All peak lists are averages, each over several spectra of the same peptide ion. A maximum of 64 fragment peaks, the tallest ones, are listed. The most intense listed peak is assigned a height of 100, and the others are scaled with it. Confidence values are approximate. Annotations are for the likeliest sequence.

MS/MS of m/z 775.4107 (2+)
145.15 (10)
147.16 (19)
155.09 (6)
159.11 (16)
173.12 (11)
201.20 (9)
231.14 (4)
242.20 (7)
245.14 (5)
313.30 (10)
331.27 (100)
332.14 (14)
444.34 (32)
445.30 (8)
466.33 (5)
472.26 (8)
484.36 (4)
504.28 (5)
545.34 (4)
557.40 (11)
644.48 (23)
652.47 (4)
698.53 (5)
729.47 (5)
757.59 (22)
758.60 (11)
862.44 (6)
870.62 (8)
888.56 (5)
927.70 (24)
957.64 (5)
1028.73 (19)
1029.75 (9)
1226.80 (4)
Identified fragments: 147.16 = y1 +K | 331.27 = y3 +PS | 444.34 = y4 +L | 557.40 = y5 +I | 644.48 = y6 +S | 757.59 = y7 +L | 870.62 = y8 +L | 927.70 = y9 +G | 1028.73 = y10 +T | 173.12 = b2 +AT | 313.30 = y3-H2O | 155.09 = b2-H2O | 242.20 = b3-H2O | 504.28 = b5-H2O | 888.56 = b9-H2O | 145.15 = a2 | 652.47 = a7 | 445.30 = y4 isotope | 758.60 = y7 isotope | 1029.75 = y10 isotope
First choice: ATSDM(ox)TGLLSILPSK (99%)
PTMs: oxidation on M5; Calculated monoisotopic mass: 1548.8069 Da; Backbone bonds with an ion: 10 of 14

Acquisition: The sample is from Zea mays. Tandem mass spectra were obtained by HCD. Fragment masses are of low resolution, good to about 0.5 m/z.